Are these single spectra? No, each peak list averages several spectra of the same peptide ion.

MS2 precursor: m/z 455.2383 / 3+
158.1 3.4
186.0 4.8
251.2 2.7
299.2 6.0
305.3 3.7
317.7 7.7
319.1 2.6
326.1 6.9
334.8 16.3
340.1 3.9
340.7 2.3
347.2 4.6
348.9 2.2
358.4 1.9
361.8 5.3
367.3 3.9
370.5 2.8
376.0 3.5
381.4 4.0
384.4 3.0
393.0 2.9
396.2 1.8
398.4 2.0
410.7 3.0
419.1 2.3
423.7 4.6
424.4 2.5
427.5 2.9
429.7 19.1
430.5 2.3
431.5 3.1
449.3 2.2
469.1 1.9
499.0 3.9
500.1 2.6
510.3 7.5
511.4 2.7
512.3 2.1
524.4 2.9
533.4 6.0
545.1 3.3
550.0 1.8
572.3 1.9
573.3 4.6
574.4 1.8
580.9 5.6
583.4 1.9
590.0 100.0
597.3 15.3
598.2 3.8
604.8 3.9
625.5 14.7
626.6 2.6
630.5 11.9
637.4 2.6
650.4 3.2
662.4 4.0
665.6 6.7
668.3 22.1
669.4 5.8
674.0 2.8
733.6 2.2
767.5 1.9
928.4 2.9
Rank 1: NALHFIASYAEK
Match confidence: 0.99
Elemental formula: C63H94N16O18
Monoisotopic mass: 1362.6932 Da
Bond coverage: 9 of 11
Order taken from the database: A10-K12
Annotated peaks:
158.1	a2
186.0	b2
299.2	b3
334.8	y6++
347.2	y3
348.9	b6++
384.4	b7++
510.3	y4
511.4	y4 iso1
533.4	y9++
583.4	b5
590.0	y10++
597.3	y5
598.2	y5 iso1
625.5	y11++
668.3	y6
669.4	y6 iso1
767.5	b7
928.4	y8

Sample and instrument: Biological source: Schizosaccharomyces pombe. The fragments were produced by CID. MS2 resolution: low (0.5 m/z tolerance).